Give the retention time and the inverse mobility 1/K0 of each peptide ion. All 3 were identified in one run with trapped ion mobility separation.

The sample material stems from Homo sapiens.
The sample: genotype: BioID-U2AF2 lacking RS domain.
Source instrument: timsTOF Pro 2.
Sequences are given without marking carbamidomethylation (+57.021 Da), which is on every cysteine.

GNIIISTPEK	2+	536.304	47.7	0.889
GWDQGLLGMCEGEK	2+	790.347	72.0	1.046
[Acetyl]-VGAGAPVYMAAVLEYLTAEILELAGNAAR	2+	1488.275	107.7	1.417